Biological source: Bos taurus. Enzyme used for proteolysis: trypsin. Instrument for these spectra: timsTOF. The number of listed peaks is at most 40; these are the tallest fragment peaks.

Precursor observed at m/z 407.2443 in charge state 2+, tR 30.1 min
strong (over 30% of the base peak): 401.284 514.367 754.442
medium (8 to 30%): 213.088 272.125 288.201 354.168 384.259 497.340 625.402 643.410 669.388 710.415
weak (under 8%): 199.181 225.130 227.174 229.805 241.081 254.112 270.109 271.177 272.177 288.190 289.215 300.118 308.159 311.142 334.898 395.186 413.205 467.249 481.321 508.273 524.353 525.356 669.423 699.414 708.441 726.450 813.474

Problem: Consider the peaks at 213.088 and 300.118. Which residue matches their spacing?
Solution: The difference is 87.030, which corresponds to serine (S), residue mass 87.032.

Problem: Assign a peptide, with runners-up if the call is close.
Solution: DPSLLLR
Conf.: highly likely, 95%

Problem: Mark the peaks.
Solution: 199.181: internal-LL-CO | 213.088: b2 | 227.174: internal-LL | 271.177: y2-NH3 | 272.125: a3 | 288.201: y2 | 300.118: b3 | 384.259: y3-NH3 | 395.186: b4-H2O | 401.284: y3 | 413.205: b4 | 497.340: y4-NH3 | 508.273: b5-H2O | 514.367: y4 | 813.474: precursor

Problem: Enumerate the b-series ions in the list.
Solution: b2, b3 and b4.